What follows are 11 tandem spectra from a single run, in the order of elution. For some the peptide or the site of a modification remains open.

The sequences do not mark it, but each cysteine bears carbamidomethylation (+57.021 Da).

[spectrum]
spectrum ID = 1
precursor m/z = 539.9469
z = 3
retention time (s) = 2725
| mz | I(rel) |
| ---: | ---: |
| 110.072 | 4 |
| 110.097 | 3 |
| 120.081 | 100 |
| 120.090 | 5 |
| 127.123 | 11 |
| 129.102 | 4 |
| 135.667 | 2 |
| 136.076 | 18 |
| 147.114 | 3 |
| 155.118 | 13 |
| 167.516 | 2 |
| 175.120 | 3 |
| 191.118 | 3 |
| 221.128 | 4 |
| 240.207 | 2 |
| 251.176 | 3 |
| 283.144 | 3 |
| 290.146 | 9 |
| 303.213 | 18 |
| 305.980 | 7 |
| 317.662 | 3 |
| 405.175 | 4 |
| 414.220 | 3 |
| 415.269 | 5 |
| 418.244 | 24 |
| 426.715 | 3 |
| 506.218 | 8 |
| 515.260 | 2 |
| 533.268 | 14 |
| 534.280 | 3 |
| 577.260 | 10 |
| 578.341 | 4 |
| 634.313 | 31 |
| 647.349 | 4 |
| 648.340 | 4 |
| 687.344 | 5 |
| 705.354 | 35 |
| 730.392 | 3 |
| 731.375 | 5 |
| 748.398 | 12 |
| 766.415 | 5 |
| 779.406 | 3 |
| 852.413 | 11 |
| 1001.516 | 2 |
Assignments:
  147.11 y1
  303.21 y2
  418.24 y3
  533.27 y4
  634.31 y5
  317.66 y5²⁺
  705.35 y6
  852.41 y7
  426.72 y7²⁺
  155.12 b1
  415.27 b3
  578.34 b4
  766.42 b6
  129.10 y1-H2O
  515.26 y4-H2O
  687.34 y6-H2O
  251.18 b2-NH3
  647.35 b5-H2O
  648.34 b5-NH3
  748.40 b6-H2O
  127.12 a1
  240.21 a2
  534.28 precursor-NH3³⁺
  120.08 imm. F
  136.08 imm. Y
Match: (+26)-KLFYSTFATDDRK
Confidence in the match: 90%
Other contenders: n/a
Mass error: -0.6 ppm | Explained intensity: 80%

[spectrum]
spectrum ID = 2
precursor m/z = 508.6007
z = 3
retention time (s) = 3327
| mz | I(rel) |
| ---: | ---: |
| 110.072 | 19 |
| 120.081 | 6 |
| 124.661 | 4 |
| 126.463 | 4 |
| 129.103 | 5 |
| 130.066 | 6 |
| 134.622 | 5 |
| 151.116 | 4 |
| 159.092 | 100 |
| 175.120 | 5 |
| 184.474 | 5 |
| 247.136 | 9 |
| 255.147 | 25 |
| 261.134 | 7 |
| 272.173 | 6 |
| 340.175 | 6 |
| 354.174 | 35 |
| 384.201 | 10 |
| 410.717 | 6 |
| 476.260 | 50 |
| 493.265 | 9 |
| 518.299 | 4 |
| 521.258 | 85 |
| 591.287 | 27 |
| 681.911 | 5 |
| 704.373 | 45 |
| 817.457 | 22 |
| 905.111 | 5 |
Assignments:
  175.12 y1
  272.17 y2
  476.26 y4
  591.29 y5
  704.37 y6
  817.46 y7
  384.20 b3
  521.26 b4
  261.13 b4²⁺
  354.17 b5²⁺
  410.72 b6²⁺
  255.15 y2-NH3
  493.27 y8-H2O²⁺
  110.07 imm. H
  120.08 imm. F
  159.09 imm. W
Match: (ac)-RGQHWLLDGFPR
Confidence in the match: 85%
Other contenders: n/a
Mass error: +0.6 ppm | Explained intensity: 88%

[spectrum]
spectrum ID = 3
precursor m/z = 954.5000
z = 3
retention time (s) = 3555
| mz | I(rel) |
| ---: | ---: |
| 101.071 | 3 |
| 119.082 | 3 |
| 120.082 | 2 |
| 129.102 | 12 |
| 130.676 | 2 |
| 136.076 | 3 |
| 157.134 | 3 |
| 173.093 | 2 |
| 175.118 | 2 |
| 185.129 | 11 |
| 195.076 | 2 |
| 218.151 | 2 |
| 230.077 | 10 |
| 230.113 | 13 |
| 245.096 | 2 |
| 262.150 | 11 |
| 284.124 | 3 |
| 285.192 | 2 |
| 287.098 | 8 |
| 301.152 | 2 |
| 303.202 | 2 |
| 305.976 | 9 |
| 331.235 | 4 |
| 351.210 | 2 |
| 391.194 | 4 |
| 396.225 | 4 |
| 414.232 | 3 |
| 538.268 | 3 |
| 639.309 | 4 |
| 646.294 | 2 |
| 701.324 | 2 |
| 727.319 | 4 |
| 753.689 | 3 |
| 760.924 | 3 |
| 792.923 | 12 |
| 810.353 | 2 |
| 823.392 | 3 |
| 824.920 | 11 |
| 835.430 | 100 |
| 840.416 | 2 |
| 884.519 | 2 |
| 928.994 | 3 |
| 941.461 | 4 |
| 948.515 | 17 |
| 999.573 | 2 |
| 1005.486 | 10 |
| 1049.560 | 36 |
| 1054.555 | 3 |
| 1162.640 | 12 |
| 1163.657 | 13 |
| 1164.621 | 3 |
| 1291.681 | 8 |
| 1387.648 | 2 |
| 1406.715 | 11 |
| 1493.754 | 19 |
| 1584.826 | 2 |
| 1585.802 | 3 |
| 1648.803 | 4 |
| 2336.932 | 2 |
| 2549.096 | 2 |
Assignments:
  218.15 y2
  331.24 y3
  928.99 y18²⁺
  414.23 b4
  1005.49 b9
  1387.65 b13
  129.10 y1-H2O
  285.19 y6-NH3²⁺
  396.23 b4-H2O
  101.07 imm. Q
  120.08 imm. F
Match: KLGN(deam)NCVFAPADVTSEKDVQTALALAK
Confidence in the match: 50%
Other contenders: KLGNN(deam)CVFAPADVTSEKDVQTALALAK (prob. 5%)

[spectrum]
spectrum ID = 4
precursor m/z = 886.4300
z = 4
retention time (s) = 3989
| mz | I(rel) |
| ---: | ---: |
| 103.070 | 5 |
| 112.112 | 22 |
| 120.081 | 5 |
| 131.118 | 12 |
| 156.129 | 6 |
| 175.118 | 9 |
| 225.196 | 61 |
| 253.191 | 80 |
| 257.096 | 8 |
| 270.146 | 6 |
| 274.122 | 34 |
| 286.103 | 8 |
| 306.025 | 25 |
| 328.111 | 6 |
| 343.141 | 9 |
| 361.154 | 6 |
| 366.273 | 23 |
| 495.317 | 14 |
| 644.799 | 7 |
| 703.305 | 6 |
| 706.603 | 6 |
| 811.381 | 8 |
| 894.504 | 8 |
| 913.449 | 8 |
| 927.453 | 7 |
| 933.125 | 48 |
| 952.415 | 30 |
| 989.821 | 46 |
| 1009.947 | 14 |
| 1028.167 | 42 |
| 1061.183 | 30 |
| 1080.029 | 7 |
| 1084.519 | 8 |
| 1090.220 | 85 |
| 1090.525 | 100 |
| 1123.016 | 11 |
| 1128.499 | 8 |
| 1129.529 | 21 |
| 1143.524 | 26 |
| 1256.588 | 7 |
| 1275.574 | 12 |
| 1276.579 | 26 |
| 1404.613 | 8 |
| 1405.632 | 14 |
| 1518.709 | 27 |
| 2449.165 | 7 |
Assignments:
  175.12 y1
  1084.52 y8
  644.80 y10²⁺
  952.42 y16²⁺
  1009.95 y17²⁺
  1123.02 y19²⁺
  933.13 y24³⁺
  989.82 y26³⁺
  1028.17 y27³⁺
  1061.18 y28³⁺
  1143.52 y30³⁺
  274.12 b2
  361.15 b3
  913.45 b9
  343.14 b3-H2O
  1256.59 b24-NH3²⁺
  120.08 imm. F
Match: ICSVDGIPARLDILDTAGQEEFGAMREQYMR at M+1
Confidence in the match: 90%
Other contenders: n/a
Explained intensity: 35%

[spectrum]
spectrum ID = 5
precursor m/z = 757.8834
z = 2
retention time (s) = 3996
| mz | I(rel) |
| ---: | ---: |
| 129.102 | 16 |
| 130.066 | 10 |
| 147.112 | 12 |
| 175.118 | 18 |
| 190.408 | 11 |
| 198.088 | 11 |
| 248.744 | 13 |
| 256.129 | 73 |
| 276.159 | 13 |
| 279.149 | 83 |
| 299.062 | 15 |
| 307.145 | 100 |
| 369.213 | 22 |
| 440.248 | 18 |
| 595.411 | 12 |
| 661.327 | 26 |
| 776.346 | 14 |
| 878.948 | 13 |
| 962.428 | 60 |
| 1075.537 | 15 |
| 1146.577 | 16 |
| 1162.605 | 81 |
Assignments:
  175.12 y1
  661.33 y6
  776.35 y7
  962.43 y8
  256.13 b2
  369.21 b3
  440.25 b4
Match: (ac)-VNLAIWDTAGQER
Confidence in the match: 85%
Other contenders: n/a
Mass error: -0.2 ppm | Explained intensity: 35%

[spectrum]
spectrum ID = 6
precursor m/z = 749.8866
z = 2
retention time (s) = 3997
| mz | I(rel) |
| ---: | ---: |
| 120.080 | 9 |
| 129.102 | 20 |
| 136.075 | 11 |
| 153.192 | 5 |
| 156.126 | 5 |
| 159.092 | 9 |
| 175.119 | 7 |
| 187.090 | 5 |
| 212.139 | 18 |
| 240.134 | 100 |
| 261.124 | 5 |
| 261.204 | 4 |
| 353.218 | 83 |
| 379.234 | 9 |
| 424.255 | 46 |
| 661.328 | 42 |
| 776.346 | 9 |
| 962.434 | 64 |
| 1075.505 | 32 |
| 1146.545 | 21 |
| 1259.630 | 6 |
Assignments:
  175.12 y1
  661.33 y6
  776.35 y7
  962.43 y8
  1075.51 y9
  1146.55 y10
  1259.63 y11
  240.13 b2
  353.22 b3
  424.26 b4
  212.14 a2
  159.09 imm. W
Match: (+26)-VNLAIWDTAGQER
Confidence in the match: 90%
Other contenders: n/a
Mass error: +0.7 ppm | Explained intensity: 86%

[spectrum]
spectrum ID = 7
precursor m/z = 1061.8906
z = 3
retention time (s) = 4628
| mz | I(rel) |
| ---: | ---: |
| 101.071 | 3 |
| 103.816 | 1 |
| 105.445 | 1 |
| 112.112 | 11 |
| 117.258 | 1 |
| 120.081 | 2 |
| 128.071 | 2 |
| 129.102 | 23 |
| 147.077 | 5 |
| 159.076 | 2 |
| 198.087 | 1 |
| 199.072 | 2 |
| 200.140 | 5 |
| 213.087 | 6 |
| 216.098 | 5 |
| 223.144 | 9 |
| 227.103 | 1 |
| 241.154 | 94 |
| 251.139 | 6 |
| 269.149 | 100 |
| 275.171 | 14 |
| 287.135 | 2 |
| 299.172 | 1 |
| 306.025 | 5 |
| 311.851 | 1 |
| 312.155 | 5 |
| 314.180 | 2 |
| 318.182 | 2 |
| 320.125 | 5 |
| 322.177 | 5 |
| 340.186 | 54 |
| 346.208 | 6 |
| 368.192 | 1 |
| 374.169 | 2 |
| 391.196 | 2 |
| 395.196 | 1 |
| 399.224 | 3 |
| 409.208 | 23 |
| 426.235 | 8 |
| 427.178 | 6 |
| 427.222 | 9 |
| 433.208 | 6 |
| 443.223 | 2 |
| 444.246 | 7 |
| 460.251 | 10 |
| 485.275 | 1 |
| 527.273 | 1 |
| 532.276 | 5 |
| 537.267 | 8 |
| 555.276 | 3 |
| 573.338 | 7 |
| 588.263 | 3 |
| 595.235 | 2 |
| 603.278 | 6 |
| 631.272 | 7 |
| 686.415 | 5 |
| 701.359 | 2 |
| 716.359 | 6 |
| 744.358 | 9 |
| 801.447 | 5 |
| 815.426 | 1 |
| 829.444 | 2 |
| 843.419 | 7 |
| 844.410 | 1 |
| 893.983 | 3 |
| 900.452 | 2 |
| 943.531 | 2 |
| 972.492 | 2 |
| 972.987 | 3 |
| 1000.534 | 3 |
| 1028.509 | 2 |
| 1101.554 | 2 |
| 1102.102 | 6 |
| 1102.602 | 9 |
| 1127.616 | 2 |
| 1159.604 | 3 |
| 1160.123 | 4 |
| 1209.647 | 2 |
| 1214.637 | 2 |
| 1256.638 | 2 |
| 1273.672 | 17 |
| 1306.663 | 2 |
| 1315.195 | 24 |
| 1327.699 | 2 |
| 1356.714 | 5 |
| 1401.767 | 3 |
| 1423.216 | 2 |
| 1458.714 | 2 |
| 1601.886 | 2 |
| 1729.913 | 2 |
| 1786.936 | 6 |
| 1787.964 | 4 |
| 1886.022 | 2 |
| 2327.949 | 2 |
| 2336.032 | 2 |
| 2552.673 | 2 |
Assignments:
  147.08 y1
  275.17 y2
  346.21 y3
  460.25 y4
  573.34 y5
  686.42 y6
  801.45 y7
  1273.67 y11
  1401.77 y12
  1601.89 y14
  1786.94 y17
  893.98 y17²⁺
  1886.02 y18
  943.53 y18²⁺
  1102.10 y21²⁺
  1159.60 y22²⁺
  1315.20 y25²⁺
  269.15 b2
  340.19 b3
  427.22 b4
  555.28 b5
  443.22 y4-NH3
  1256.64 y11-NH3
  1306.66 y25-NH3²⁺
  251.14 b2-H2O
  322.18 b3-H2O
  409.21 b4-H2O
  537.27 b5-H2O
  128.07 a1
  241.15 a2
  399.22 a4
  159.08 internal-AS
  198.09 internal-SQ-H2O
  200.14 internal-AK
  213.09 internal-PD
  216.10 internal-SQ
  227.10 internal-PE
  287.14 internal-ASQ
  299.17 internal-INA
  312.16 internal-PDV
  314.18 internal-NAK
  318.18 internal-GFL
  320.13 internal-DGF
  374.17 internal-PEF
  433.21 internal-DGFL
  588.26 internal-PEFVD
  631.27 internal-PDVDGF
  101.07 imm. Q
  120.08 imm. F
  1102.60 y21²⁺ 13C
Match: (+26)-ELASQPDVDGFLVGGASLKPEFVDIINAKQ
Confidence in the match: 85%
Other contenders: n/a
Mass error: +0.0 ppm | Explained intensity: 75%

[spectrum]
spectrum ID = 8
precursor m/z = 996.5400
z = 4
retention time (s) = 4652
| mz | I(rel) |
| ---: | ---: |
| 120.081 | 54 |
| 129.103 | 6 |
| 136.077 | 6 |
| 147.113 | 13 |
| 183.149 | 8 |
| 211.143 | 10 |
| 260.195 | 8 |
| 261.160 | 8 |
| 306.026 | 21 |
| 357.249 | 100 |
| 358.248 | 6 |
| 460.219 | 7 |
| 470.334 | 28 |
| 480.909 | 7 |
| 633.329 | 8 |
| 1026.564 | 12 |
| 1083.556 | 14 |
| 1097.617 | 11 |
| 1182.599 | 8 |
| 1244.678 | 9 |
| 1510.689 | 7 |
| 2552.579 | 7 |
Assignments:
  147.11 y1
  260.20 y2
  357.25 y3
  470.33 y4
  1026.56 y9
  1097.62 y10
  1244.68 y11
  1083.56 b20²⁺
  1182.60 b22²⁺
  129.10 y1-H2O
  183.15 internal-IP-CO
  211.14 internal-IP
  261.16 internal-LF
  120.08 imm. F
  136.08 imm. Y
Match: AGVSVYGIVKDSEDIYNLKNPTLFIFAENDVVIPLK at M+2
Confidence in the match: 90%
Other contenders: n/a
Explained intensity: 82%

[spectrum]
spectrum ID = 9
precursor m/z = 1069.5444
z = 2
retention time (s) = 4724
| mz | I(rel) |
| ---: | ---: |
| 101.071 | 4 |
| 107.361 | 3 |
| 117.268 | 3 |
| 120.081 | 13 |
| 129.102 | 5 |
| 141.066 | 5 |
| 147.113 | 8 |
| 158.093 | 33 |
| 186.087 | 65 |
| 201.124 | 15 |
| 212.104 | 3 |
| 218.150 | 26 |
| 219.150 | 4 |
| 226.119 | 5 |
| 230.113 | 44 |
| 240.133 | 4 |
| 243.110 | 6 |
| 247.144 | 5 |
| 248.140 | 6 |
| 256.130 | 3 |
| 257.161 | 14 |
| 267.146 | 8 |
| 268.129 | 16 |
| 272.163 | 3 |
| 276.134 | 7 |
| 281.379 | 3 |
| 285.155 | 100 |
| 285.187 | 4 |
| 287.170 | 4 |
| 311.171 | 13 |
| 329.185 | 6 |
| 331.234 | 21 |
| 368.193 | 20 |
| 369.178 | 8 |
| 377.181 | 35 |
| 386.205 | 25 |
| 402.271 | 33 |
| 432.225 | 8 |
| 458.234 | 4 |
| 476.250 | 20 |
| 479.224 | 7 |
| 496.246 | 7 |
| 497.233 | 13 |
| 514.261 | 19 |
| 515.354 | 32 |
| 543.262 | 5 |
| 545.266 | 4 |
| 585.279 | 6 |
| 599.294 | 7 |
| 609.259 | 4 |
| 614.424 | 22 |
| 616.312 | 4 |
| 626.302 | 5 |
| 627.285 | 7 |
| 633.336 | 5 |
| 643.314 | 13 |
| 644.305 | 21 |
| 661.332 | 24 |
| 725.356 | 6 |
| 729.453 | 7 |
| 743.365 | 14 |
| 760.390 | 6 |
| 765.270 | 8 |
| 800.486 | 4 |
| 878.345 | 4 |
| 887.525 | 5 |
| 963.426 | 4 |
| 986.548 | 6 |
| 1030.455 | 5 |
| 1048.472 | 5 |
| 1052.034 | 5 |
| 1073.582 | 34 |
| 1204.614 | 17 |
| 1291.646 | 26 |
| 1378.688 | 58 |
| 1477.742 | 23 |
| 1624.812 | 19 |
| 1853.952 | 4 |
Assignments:
  147.11 y1
  218.15 y2
  331.23 y3
  402.27 y4
  515.35 y5
  614.42 y6
  729.45 y7
  800.49 y8
  986.55 y10
  1073.58 y11
  1204.61 y12
  1291.65 y13
  1378.69 y14
  1477.74 y15
  1624.81 y16
  1853.95 y18
  186.09 b2
  285.16 b3
  386.21 b4
  514.26 b5
  661.33 b6
  760.39 b7
  129.10 y1-H2O
  201.12 y2-NH3
  267.15 b3-H2O
  268.13 b3-NH3
  368.19 b4-H2O
  369.18 b4-NH3
  496.25 b5-H2O
  497.23 b5-NH3
  643.31 b6-H2O
  644.31 b6-NH3
  743.37 b7-NH3
  1048.47 b10-NH3
  158.09 a2
  257.16 a3
  633.34 a6
  212.10 internal-TQ-H2O
  219.15 internal-FV-CO
  230.11 internal-TQ
  247.14 internal-FV
  248.14 internal-QF-CO
  276.13 internal-QF
  377.18 internal-TQF
  476.25 internal-VTQF
  101.07 imm. Q
  120.08 imm. F
Match: NAVTQFVSSMSAS(fo)ADVLALAK
Confidence in the match: 40%
Other contenders: NAVTQFVSSMS(fo)ASADVLALAK (prob. 30%)

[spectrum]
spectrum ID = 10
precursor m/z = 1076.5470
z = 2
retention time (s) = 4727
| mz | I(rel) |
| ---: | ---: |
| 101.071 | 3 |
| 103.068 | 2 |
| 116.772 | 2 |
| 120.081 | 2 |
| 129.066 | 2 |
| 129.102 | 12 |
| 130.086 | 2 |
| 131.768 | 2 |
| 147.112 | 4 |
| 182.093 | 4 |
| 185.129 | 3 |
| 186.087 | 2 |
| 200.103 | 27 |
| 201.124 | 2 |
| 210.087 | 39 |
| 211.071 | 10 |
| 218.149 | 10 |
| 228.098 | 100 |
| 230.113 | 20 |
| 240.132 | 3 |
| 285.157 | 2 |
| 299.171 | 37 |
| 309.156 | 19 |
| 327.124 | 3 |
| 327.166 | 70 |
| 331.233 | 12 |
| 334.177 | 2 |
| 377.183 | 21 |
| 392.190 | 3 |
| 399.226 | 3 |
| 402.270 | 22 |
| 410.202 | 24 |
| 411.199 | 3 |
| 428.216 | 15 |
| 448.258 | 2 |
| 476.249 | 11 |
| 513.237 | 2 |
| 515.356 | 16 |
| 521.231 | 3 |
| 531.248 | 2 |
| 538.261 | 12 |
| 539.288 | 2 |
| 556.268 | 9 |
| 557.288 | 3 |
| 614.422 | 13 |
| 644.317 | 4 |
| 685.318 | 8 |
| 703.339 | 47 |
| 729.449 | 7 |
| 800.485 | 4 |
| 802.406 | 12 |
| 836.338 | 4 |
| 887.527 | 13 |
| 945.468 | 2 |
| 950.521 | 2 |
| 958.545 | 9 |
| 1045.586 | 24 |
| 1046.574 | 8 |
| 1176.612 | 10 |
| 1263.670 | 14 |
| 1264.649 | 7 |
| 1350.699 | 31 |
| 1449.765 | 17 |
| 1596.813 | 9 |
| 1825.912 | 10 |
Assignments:
  147.11 y1
  218.15 y2
  331.23 y3
  402.27 y4
  515.36 y5
  614.42 y6
  729.45 y7
  800.49 y8
  887.53 y9
  958.55 y10
  1045.59 y11
  1176.61 y12
  1263.67 y13
  1350.70 y14
  1449.77 y15
  1596.81 y16
  1825.91 y18
  228.10 b2
  327.17 b3
  428.22 b4
  556.27 b5
  703.34 b6
  802.41 b7
  129.10 y1-H2O
  130.09 y1-NH3
  201.12 y2-NH3
  210.09 b2-H2O
  211.07 b2-NH3
  309.16 b3-H2O
  410.20 b4-H2O
  538.26 b5-H2O
  685.32 b6-H2O
  129.07 a1
  200.10 a2
  299.17 a3
  185.13 internal-LA
  230.11 internal-TQ
  334.18 internal-FVS
  377.18 internal-TQF
  399.23 internal-ADVL
  476.25 internal-VTQF
  101.07 imm. Q
  120.08 imm. F
Match: (ac)-NAVTQFVSSMSASADVLALAK
Confidence in the match: 90%
Other contenders: n/a
Mass error: -4.1 ppm | Explained intensity: 91%

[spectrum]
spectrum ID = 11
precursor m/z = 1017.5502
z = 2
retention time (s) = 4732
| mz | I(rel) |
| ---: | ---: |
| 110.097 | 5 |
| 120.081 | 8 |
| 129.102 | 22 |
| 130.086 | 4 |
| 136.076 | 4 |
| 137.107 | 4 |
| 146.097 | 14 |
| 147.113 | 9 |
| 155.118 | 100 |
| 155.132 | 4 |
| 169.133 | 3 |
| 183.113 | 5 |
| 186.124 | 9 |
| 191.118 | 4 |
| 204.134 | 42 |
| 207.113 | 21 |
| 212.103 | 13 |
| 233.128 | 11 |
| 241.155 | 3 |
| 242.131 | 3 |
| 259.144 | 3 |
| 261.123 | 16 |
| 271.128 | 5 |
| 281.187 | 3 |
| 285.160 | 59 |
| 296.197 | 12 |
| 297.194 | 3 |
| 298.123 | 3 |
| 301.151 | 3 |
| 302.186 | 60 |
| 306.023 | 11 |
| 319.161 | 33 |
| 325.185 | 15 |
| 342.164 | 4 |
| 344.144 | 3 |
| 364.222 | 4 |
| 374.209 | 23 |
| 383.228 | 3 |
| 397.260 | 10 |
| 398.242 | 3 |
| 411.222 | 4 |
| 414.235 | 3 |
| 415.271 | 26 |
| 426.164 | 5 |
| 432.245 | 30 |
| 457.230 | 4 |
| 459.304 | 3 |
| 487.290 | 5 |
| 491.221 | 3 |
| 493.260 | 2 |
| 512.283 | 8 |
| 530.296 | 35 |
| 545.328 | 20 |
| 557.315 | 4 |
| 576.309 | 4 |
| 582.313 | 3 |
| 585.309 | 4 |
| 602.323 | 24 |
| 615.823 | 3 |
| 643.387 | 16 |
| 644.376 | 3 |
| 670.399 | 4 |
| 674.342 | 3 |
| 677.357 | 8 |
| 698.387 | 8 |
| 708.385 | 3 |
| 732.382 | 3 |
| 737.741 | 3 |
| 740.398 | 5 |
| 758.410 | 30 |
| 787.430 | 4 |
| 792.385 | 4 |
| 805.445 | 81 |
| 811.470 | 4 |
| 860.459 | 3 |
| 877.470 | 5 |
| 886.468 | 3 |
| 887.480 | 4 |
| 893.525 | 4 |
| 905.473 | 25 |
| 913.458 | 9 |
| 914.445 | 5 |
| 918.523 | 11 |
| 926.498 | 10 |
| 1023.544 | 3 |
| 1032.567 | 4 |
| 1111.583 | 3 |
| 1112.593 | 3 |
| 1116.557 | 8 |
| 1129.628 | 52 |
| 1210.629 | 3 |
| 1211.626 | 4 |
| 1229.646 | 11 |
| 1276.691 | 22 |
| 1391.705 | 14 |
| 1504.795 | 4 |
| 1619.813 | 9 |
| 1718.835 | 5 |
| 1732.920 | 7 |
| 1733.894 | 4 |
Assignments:
  147.11 y1
  204.13 y2
  319.16 y3
  432.25 y4
  545.33 y5
  708.39 y6
  805.45 y7
  918.52 y8
  1032.57 y9
  1129.63 y10
  1276.69 y11
  1391.71 y12
  1504.80 y13
  1619.81 y14
  1732.92 y15
  302.19 b2
  415.27 b3
  530.30 b4
  643.39 b5
  758.41 b6
  905.47 b7
  1116.56 b9
  1229.65 b10
  129.10 y1-H2O
  130.09 y1-NH3
  186.12 y2-H2O
  301.15 y3-H2O
  414.24 y4-H2O
  787.43 y7-H2O
  1112.59 y10-NH3
  285.16 b2-NH3
  397.26 b3-H2O
  398.24 b3-NH3
  512.28 b4-H2O
  740.40 b6-H2O
  887.48 b7-H2O
  493.26 b8-NH3²⁺
  1211.63 b10-H2O
  146.10 a1
  212.10 internal-PN
  233.13 internal-PY-CO
  261.12 internal-PY
  325.19 internal-PNL
  344.14 internal-DLD
  374.21 internal-LPY
  457.23 internal-LDLD
  487.29 internal-LPYL
  698.39 internal-PNLPYL
  120.08 imm. F
  136.08 imm. Y
Match: (+26)-FKLDLDFPNLPYLLDGK
Confidence in the match: 85%
Other contenders: n/a
Mass error: -0.7 ppm | Explained intensity: 70%

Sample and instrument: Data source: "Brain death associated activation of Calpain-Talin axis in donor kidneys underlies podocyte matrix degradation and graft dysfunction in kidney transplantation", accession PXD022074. Species: Homo sapiens. The study asks whether proteolytic degradation of podocyte cytoskeletal proteins in kidneys donated after brain death relates to post-transplant graft dysfunction. Pooled donor kidney biopsies from suboptimal and good outcome groups were separated by SDS-PAGE, and gel lanes were cut into slices for protein topography and migration analysis (PROTOMAP). Each pool was run in two aliquot lanes. Experimental condition: run type: fraction series; material: kidney cortex biopsy, pooled; fraction: gel slice 19. The digest was prepared with trypsin. What were the spectra measured on? Q Exactive HF.